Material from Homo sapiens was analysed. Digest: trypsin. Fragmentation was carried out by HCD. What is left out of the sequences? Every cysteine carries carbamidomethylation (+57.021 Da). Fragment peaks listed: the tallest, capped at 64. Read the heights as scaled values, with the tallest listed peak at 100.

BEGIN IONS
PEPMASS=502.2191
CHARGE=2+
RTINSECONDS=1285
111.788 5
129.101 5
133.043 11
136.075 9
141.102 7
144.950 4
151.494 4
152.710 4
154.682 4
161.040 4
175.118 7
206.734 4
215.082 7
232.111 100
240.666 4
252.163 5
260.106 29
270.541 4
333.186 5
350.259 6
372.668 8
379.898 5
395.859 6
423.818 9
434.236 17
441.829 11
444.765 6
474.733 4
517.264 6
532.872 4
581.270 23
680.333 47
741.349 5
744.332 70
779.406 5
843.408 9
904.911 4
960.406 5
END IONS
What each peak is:
133.043,a1
136.075,immonium Y
175.118,y1
232.111,a2
260.106,b2
333.186,y3
372.668,y6++
434.236,y4
581.270,y5
680.333,y6-CH4SO
744.332,y6
779.406,y7-CH4SO
843.408,y7
Matches: {"CVYM[Oxidation]TASR": "confident, 99%"}
Modified residues: oxidation on M4
Elemental formula: C40H66N12O14S2
Monoisotopic mass: 1002.4263 Da
Precursor mass error: -2.6 ppm
Matched intensity: 72%
From protein: C-type mannose receptor 2 (MRC2, Q9UBG0)
Residues: 927-934
Precursor neutral mass: 1002.424 Da
Residues whose order the peaks leave open: A6-S7